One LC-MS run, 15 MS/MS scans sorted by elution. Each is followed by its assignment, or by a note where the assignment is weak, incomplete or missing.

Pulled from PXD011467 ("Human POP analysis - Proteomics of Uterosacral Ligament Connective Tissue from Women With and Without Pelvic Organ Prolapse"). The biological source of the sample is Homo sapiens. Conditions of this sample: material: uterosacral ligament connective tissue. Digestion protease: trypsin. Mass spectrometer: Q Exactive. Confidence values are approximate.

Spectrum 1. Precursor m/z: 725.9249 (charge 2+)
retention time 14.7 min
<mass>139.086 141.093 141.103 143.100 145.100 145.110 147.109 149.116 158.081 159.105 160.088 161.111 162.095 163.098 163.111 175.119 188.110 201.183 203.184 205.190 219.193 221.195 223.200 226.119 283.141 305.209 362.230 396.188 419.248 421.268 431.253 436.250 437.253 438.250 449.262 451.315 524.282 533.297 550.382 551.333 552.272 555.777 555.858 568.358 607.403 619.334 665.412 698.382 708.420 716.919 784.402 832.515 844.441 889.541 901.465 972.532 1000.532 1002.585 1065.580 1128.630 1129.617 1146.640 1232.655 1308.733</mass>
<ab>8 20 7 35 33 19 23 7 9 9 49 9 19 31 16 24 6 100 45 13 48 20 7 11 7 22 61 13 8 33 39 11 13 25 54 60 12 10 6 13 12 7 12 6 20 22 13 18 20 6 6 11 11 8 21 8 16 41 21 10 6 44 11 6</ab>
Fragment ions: 451.315 [y1 +K[iTRAQ8plex]], 550.382 [y2 +V], 607.403 [y3 +G], 832.515 [y5 +PQ], 889.541 [y6 +G], 1002.585 [y7 +P[Oxidation]], 362.230 [b1 +[iTRAQ8plex]-G], 449.262 [b2 +S], 619.334 [b4 +P[Oxidation]G], 844.441 [b6 +PQ], 901.465 [b7 +G], 1000.532 [b8 +V], 431.253 [b2-H2O], 698.382 [b5-H2O], 421.268 [a2], 972.532 [a8], 716.919 [p-H2O++], 283.141 [int(GPQ)], 396.188 [int(P[Oxidation]GPQ)], 552.272 [int(P[Oxidation]GPQGV)], 305.209 [cleaved tag]
Sequence: [iTRAQ8plex]-GSP[Oxidation]GPQGVK[iTRAQ8plex]
Posterior probability: 0.90

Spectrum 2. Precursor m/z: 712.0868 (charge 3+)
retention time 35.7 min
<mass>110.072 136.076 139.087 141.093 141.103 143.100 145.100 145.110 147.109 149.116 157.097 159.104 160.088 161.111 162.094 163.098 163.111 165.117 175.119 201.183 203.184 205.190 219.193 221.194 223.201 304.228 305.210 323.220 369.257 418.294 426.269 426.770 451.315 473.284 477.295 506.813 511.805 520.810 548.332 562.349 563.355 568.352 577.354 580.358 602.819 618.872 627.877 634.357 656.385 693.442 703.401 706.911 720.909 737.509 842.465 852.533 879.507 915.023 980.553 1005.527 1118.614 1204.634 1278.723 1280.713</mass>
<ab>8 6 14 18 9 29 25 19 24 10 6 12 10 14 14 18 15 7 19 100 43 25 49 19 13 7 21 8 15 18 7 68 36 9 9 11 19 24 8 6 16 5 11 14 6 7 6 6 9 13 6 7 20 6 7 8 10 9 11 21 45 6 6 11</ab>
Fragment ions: 451.315 [y1 +K[iTRAQ8plex]], 580.358 [y2 +E], 693.442 [y3 +L], 879.507 [y5 +GE], 980.553 [y6 +T], 737.509 [b1 +[iTRAQ8plex]-K[iTRAQ8plex]], 369.257 [b1++], 852.533 [b2 +D], 426.770 [b2++], 477.295 [b3++ +T], 520.810 [b4++ +S], 577.354 [b5++ +I], 627.877 [b6++ +T], 656.385 [b7++ +G], 720.909 [b8++ +E], 562.349 [y2-H2O], 511.805 [b4-H2O++], 568.352 [b5-H2O++], 618.872 [b6-H2O++], 305.210 [cleaved tag], 563.355 [y2-H2O iso1]
Sequence: [iTRAQ8plex]-K[iTRAQ8plex]DTSITGELEK[iTRAQ8plex] at M+1
Posterior probability: 0.99

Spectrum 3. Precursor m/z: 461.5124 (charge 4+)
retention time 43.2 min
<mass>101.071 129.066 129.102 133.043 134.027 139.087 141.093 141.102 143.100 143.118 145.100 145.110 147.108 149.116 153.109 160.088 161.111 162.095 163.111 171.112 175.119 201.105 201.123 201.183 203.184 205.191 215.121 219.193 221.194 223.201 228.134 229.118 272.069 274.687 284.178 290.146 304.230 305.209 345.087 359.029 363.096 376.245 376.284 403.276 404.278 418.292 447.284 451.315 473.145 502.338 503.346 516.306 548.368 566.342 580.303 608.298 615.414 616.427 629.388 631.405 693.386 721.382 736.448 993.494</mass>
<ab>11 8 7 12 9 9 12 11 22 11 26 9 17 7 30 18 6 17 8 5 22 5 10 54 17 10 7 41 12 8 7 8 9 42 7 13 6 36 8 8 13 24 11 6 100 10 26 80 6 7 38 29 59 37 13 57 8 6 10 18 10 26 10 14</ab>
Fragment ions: 451.315 [y1 +K[iTRAQ8plex]], 566.342 [y2 +D], 736.448 [y4 +GL], 404.278 [b1 +[iTRAQ8plex]-V], 503.346 [b2 +V], 631.405 [b3 +Q], 993.494 [b6 +C[Carbamidomethyl]SD], 376.284 [a1], 345.087 [int(C[Carbamidomethyl]SD-H2O)], 363.096 [int(C[Carbamidomethyl]SD)], 101.071 [imm Q], 133.043 [imm C(cam)], 305.209 [cleaved tag]
Sequence: [iTRAQ8plex]-VVQC[Carbamidomethyl]SDLGLDK[iTRAQ8plex] at M+1
Posterior probability: 0.99

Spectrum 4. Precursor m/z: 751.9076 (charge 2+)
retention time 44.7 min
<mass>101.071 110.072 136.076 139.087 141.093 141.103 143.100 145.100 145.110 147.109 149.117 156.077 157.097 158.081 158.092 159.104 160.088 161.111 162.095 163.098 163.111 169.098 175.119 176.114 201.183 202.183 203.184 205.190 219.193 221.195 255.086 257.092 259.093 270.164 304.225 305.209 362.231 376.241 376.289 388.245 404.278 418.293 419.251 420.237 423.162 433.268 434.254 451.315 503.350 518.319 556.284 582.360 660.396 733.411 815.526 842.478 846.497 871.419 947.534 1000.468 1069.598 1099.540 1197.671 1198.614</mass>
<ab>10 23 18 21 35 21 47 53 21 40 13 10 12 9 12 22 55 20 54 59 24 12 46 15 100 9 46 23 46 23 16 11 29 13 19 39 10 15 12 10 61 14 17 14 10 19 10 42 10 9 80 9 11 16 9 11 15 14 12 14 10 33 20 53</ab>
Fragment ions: 175.119 [y1 +R], 556.284 [y5], 871.419 [y8 +SLD], 1000.468 [y9 +E], 1099.540 [y10 +V], 404.278 [b1 +[iTRAQ8plex]-V], 503.350 [b2 +V], 947.534 [b6], 158.092 [y1-NH3], 376.289 [a1], 101.071 [imm Q]
Sequence: [iTRAQ8plex]-VVESLDVGQD[Dehydrated]R
Posterior probability: 0.85

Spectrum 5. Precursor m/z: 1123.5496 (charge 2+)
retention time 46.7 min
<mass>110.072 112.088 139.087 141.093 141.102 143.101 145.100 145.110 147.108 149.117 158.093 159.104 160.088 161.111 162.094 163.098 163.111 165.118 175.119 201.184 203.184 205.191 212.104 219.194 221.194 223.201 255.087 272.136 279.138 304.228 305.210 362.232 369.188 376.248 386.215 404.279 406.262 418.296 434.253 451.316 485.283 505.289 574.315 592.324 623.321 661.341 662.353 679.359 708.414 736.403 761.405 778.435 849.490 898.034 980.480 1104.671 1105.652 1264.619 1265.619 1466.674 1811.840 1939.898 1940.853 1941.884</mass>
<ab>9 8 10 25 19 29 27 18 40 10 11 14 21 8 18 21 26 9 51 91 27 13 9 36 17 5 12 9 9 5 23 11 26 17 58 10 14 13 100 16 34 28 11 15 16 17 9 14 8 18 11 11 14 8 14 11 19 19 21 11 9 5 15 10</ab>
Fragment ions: 175.119 [y1 +R], 386.215 [y3 +PN], 485.283 [y4 +V], 761.405 [y6 +FE], 1264.619 [y10], 1466.674 [y12 +SD], 434.253 [b1 +[iTRAQ8plex]-E], 505.289 [b2 +A], 592.324 [b3 +S], 679.359 [b4 +S], 778.435 [b5 +V], 980.480 [b7 +SD], 158.093 [y1-NH3], 272.136 [y2-NH3], 369.188 [y3-NH3], 574.315 [b3-H2O], 661.341 [b4-H2O], 406.262 [a1], 112.088 [imm R-NH3], 1265.619 [y10 iso1]
Sequence: [iTRAQ8plex]-EASSVSDFNQNFEVPNR at M+2
Posterior probability: 0.99

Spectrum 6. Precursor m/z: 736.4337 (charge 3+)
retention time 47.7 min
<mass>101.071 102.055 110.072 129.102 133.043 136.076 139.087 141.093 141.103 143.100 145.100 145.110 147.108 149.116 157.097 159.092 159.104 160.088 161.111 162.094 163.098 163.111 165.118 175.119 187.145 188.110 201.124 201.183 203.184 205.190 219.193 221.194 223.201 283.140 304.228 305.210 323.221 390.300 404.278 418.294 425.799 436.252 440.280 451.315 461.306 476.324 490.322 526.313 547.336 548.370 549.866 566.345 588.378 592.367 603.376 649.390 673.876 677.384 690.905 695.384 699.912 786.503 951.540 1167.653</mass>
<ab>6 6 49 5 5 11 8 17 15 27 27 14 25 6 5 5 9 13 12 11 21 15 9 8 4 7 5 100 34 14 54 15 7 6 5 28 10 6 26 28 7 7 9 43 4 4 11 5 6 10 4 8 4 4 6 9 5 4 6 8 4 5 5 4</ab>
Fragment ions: 451.315 [y1 +K[iTRAQ8plex]], 566.345 [y2 +D], 695.384 [y3 +E], 418.294 [b1 +[iTRAQ8plex]-L], 425.799 [b2++ +K[iTRAQ8plex]], 490.322 [b3++ +E], 592.367 [b5++ +FG], 649.390 [b6++ +N], 699.912 [b7++ +T], 677.384 [y3-H2O], 690.905 [b7-H2O++], 390.300 [a1], 102.055 [imm E], 305.210 [cleaved tag]
Sequence: [iTRAQ8plex]-LK[iTRAQ8plex]EFGNTLEDK[iTRAQ8plex] at M+1
Posterior probability: 0.99

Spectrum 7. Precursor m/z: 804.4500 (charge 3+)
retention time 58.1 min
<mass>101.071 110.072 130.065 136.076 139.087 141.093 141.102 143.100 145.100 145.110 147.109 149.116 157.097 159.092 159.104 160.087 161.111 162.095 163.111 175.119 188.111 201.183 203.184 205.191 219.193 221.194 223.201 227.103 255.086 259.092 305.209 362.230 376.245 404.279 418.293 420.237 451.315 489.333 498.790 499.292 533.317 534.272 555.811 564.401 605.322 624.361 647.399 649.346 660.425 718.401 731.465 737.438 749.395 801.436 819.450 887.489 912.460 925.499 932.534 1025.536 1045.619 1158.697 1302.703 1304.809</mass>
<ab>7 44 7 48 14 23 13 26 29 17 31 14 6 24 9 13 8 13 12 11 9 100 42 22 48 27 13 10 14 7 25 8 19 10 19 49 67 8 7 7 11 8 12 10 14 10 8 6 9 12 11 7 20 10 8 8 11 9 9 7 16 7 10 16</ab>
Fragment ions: no assignments
Sequence: no peptide assigned

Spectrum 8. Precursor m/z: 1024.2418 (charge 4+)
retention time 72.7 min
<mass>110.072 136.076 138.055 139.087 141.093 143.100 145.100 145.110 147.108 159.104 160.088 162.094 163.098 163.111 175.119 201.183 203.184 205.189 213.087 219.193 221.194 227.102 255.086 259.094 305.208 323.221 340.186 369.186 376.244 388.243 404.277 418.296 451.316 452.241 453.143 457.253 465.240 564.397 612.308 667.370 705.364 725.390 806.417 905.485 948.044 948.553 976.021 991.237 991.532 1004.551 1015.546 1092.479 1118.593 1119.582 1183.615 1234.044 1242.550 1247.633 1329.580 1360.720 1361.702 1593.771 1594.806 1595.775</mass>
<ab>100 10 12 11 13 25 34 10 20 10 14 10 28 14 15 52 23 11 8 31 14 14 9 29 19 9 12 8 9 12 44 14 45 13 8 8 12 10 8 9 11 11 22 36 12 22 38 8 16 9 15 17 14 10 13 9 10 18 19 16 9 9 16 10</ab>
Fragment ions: 175.119 [y1 +R], 457.253 [y4 +APN], 705.364 [y6 +TF], 806.417 [y7 +T], 905.485 [y8 +V], 1004.551 [y9 +V], 1118.593 [y10 +N], 1247.633 [y11 +E], 1360.720 [y12 +I], 1119.582 [y20++], 465.240 [b1 +[iTRAQ8plex]-C[Carbamidomethyl]], 612.308 [b2 +F], 725.390 [b3 +I], 1329.580 [b8], 1092.479 [b15++], 369.186 [y3-NH3], 1595.775 [y28-H2O++], 110.072 [imm H], 136.076 [imm Y]
Sequence: [iTRAQ8plex]-C[Carbamidomethyl]FIC[Carbamidomethyl]NSQDPYHETLNPDSHLIENVVTTFAPNR at M+1
Posterior probability: 0.90

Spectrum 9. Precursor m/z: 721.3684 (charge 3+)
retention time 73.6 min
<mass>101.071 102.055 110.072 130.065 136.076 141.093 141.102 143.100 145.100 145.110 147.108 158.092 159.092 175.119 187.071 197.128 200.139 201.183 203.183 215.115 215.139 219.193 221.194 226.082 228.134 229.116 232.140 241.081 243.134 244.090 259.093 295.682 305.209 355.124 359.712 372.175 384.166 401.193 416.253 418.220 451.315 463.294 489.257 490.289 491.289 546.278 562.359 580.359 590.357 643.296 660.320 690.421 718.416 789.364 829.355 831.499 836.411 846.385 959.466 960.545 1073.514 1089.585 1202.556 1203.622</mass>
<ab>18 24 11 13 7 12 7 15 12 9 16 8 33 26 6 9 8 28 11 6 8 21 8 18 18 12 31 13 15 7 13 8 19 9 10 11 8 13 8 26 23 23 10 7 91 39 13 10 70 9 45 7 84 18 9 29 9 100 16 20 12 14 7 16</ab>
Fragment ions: 175.119 [y1 +R], 232.140 [y2 +G], 418.220 [y3 +W], 489.257 [y4 +A], 546.278 [y5 +G], 660.320 [y6 +N], 789.364 [y7 +E], 846.385 [y8 +G], 959.466 [y9 +L], 1073.514 [y10 +N], 1202.556 [y11 +E], 836.411 [y15++], 491.289 [b1 +[iTRAQ8plex]-W], 590.357 [b2 +V], 718.416 [b3 +Q], 831.499 [b4 +L], 960.545 [b5 +E], 1089.585 [b6 +E], 1203.622 [b7 +N], 158.092 [y1-NH3], 215.115 [y2-NH3], 401.193 [y3-NH3], 643.296 [y6-NH3], 829.355 [y8-NH3], 463.294 [a1], 562.359 [a2], 690.421 [a3], 187.071 [int(GE)], 200.139 [int(VQ-CO)], 215.139 [int(LE-CO)], 228.134 [int(VQ)], 241.081 [int(EE-H2O)], 243.134 [int(LE)], 259.093 [int(EE)], 372.175 [int(LEE)], 101.071 [imm Q], 102.055 [imm E], 159.092 [imm W]
Sequence: [iTRAQ8plex]-WVQLEENLGENGAWGR
Posterior probability: 0.99

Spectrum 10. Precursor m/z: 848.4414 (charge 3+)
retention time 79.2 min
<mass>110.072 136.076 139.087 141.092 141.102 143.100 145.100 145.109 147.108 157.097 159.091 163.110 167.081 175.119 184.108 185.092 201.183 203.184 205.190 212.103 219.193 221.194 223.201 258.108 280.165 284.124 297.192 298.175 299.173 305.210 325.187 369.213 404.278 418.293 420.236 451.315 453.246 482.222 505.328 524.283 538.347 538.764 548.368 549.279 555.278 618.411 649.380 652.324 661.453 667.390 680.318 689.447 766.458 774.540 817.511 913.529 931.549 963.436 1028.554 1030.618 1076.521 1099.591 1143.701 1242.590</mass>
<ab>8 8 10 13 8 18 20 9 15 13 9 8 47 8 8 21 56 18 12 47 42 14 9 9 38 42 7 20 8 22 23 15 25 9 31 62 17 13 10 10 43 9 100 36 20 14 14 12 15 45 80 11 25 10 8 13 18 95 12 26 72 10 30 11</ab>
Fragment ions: 451.315 [y1 +K[iTRAQ8plex]], 538.347 [y2 +S], 667.390 [y3 +E], 766.458 [y4 +V], 913.529 [y5 +F], 1028.554 [y6 +D], 1099.591 [y7 +A], 420.236 [b1 +[iTRAQ8plex]-D], 549.279 [b2 +E], 680.318 [b3 +M], 963.436 [b6 +PAD], 1076.521 [b7 +L], 649.380 [y3-H2O], 1242.590 [b9-H2O], 652.324 [a3], 258.108 [int(AAD)], 280.165 [int(LPS-H2O)], 284.124 [int(PAD)], 298.175 [int(LPS)], 369.213 [int(PSLA)], 555.278 [int(PSLAAD)], 305.210 [cleaved tag]
Sequence: [iTRAQ8plex]-DEMPADLPSLAADFVESK[iTRAQ8plex]
Posterior probability: 0.99

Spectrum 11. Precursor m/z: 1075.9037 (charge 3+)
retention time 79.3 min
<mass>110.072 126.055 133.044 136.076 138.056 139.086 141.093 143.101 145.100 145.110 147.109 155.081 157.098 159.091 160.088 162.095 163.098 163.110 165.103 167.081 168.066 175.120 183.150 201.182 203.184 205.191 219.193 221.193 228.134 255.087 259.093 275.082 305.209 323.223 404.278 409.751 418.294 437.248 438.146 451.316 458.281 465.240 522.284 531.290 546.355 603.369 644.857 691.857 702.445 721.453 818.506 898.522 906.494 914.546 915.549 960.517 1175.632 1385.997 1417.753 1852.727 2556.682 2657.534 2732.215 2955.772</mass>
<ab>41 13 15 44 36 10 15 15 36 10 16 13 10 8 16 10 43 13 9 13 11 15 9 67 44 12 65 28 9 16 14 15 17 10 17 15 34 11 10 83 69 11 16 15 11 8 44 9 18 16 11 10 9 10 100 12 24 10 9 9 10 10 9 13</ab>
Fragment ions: 451.316 [y1 +K[iTRAQ8plex]], 721.453 [y4 +GNV], 818.506 [y5 +P], 409.751 [y5++], 915.549 [y6 +P], 458.281 [y6++], 418.294 [b1 +[iTRAQ8plex]-L], 546.355 [b2 +Q], 603.369 [b3 +G], 702.445 [b4 +V], 960.517 [b6 +EE], 1175.632 [b8 +TN], 1417.753 [b10 +IE], 898.522 [y6-NH3], 133.044 [imm C(cam)], 136.076 [imm Y], 305.209 [cleaved tag]
Sequence: [iTRAQ8plex]-LQGVEETNIELLVC[Carbamidomethyl]N[Deamidated]YEPPGNVK[iTRAQ8plex] at M+1
Posterior probability: 0.45
Other contenders: [iTRAQ8plex]-LQGVEETNIELLVC[Carbamidomethyl]NYEPPGNVK[iTRAQ8plex] at M+2 0.45

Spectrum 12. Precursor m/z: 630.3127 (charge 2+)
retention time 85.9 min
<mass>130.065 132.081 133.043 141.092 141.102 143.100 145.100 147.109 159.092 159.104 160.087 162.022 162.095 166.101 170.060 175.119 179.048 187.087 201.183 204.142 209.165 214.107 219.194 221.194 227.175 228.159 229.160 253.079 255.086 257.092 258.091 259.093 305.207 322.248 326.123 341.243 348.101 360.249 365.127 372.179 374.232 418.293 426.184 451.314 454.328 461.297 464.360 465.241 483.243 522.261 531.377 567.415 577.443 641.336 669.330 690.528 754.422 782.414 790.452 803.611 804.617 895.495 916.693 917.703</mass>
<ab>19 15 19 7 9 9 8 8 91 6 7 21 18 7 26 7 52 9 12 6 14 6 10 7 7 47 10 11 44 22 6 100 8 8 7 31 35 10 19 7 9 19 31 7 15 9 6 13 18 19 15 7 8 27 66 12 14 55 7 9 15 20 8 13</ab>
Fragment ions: 179.048 [y1 +C[Carbamidomethyl]], 365.127 [y2 +W], 465.241 [b1 +[iTRAQ8plex]-C[Carbamidomethyl]], 522.261 [b2 +G], 669.330 [b3 +F], 782.414 [b4 +L], 895.495 [b5 +L], 641.336 [a3], 754.422 [a4], 133.043 [imm C(cam)], 159.092 [imm W]
Sequence: [iTRAQ8plex]-C[Carbamidomethyl]GFLLWC[Carbamidomethyl]
Posterior probability: 0.99

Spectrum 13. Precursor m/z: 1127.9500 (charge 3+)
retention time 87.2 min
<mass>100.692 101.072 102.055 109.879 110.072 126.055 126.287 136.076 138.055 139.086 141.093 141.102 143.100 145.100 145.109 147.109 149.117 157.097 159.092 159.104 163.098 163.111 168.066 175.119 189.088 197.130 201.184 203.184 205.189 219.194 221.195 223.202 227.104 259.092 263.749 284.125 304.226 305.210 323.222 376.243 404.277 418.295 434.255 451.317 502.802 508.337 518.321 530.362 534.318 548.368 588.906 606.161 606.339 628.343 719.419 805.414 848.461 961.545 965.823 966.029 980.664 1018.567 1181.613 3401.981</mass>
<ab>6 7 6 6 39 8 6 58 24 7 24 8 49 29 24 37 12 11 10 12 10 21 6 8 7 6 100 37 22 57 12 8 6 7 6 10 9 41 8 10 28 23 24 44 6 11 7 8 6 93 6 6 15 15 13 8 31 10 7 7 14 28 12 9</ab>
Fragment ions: 451.317 [y1 +K[iTRAQ8plex]], 548.368 [y2 +P], 980.664 [y3 +K[iTRAQ8plex]], 434.255 [b1 +[iTRAQ8plex]-E], 606.339 [b3 +TA], 719.419 [b4 +I], 848.461 [b5 +E], 961.545 [b6 +L], 1018.567 [b7 +G], 101.072 [imm Q], 102.055 [imm E], 136.076 [imm Y], 159.092 [imm W], 305.210 [cleaved tag]
Sequence: [iTRAQ8plex]-ETAIELGYLTAEQFDEWVK[iTRAQ8plex]PK[iTRAQ8plex] at M+2
Posterior probability: 0.65
Other contenders: [iTRAQ8plex]-ETAIELGYLTAEQ[Deamidated]FDEWVK[iTRAQ8plex]PK[iTRAQ8plex] at M+1 0.35

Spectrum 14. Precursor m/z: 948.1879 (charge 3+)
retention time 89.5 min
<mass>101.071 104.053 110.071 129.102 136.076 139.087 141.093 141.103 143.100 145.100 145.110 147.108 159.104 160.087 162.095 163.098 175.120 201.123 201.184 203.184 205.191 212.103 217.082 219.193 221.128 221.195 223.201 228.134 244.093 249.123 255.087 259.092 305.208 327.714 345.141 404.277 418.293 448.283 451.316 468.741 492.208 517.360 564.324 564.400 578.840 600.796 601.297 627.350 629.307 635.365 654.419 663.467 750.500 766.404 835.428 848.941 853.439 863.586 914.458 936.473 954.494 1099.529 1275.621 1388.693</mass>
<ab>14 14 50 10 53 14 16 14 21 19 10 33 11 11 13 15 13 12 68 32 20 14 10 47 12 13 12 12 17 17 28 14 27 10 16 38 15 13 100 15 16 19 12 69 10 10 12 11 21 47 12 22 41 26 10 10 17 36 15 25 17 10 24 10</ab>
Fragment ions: 451.316 [y1 +K[iTRAQ8plex]], 564.400 [y2 +L], 663.467 [y3 +V], 750.500 [y4 +S], 863.586 [y5 +L], 564.324 [b3 +[iTRAQ8plex]-STA], 635.365 [b4 +A], 766.404 [b5 +M], 853.439 [b6 +S], 954.494 [b7 +T], 1275.621 [b10 +YTG], 1388.693 [b11 +I], 835.428 [b6-H2O], 936.473 [b7-H2O], 1099.529 [b8-H2O], 345.141 [int(TDQ)], 492.208 [int(FTDQ)], 101.071 [imm Q], 104.053 [imm M], 136.076 [imm Y]
Sequence: [iTRAQ8plex]-STAAMSTYTGIFTDQVLSVLK[iTRAQ8plex] at M+1
Posterior probability: 0.98

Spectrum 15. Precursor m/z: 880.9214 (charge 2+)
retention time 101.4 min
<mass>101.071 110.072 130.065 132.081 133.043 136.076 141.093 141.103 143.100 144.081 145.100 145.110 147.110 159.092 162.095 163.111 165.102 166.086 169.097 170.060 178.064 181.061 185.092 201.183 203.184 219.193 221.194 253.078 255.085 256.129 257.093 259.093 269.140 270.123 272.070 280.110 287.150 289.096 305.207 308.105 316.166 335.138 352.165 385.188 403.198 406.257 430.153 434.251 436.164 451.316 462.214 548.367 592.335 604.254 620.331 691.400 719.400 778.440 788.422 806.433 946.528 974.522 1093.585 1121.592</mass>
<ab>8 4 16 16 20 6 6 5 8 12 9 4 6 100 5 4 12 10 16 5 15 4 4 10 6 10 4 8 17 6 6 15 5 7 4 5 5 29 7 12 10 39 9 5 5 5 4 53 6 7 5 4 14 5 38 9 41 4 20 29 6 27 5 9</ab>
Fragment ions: 166.086 [y1 +F], 352.165 [y2 +W], 434.251 [b1 +[iTRAQ8plex]-E], 620.331 [b2 +W], 719.400 [b3 +V], 806.433 [b4 +S], 974.522 [b6 +PA], 1121.592 [b7 +F], 462.214 [y3-H2O], 788.422 [b4-H2O], 406.257 [a1], 592.335 [a2], 691.400 [a3], 778.440 [a4], 946.528 [a6], 141.103 [int(PA-CO)], 169.097 [int(PA)], 185.092 [int(SP)], 256.129 [int(SPA)], 280.110 [int(FC[Carbamidomethyl]-CO)], 289.096 [int(C[Carbamidomethyl]Q)], 308.105 [int(FC[Carbamidomethyl])], 316.166 [int(PAF)], 403.198 [int(SPAF)], 436.164 [int(FC[Carbamidomethyl]Q)], 604.254 [int(PAFC[Carbamidomethyl]Q)], 101.071 [imm Q], 133.043 [imm C(cam)], 159.092 [imm W]
Sequence: [iTRAQ8plex]-EWVSPAFC[Carbamidomethyl]QWF
Posterior probability: 0.99